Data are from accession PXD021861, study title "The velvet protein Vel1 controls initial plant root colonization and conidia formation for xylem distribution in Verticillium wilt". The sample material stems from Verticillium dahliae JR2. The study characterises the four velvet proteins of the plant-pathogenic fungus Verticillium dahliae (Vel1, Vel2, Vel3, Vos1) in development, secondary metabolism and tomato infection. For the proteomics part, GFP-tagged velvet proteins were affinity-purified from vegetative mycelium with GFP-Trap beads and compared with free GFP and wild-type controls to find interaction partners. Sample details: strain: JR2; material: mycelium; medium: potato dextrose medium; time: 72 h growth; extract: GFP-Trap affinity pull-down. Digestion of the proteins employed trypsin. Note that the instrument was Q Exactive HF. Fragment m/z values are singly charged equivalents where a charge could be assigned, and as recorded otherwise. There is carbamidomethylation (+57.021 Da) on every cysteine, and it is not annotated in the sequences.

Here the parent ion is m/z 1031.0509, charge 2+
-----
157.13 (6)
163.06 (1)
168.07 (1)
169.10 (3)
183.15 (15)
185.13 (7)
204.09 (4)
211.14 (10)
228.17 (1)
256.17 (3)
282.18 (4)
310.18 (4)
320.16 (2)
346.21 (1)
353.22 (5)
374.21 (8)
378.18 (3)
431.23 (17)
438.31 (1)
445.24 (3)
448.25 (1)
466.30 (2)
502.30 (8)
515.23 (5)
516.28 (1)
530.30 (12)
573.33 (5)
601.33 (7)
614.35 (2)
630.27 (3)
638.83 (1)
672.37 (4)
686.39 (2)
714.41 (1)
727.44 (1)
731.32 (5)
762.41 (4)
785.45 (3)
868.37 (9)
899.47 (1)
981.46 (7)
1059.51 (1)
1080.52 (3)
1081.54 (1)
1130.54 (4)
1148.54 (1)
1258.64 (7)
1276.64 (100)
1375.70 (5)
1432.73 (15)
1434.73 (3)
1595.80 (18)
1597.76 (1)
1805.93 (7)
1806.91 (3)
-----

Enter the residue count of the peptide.
Peptide length = 19 residues.

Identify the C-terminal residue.
Lysine [K].

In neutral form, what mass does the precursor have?
2060.087 Da, where the mass equals 2 times (m/z − 1.00728).

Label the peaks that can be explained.
y3 378.18, y4 515.23, y5 630.27, y7 868.37, y8 981.46, y9 1080.52, y11 1276.64, y11²⁺ 638.83, y13 1432.73, y14 1595.80, y16 1805.93, b2 185.13, b3 256.17, b4 353.22, b5 466.30, b7 686.39, b8 785.45, y11-H2O 1258.64, a2 157.13, a3 228.17, a5 438.31, internal-AP 169.10, internal-PI-CO 183.15, internal-PI 211.14, internal-IAP 282.18, internal-YGV 320.16, internal-PIY 374.21, internal-PIYG 431.23, internal-APIY 445.24, internal-PIYGV 530.30

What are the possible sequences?
AIAPIYGVPVVLHTDHCAK (0.99)

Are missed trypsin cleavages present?
No.

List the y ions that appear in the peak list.
y3, y4, y5, y7, y8, y9, y11, y13, y14 and y16.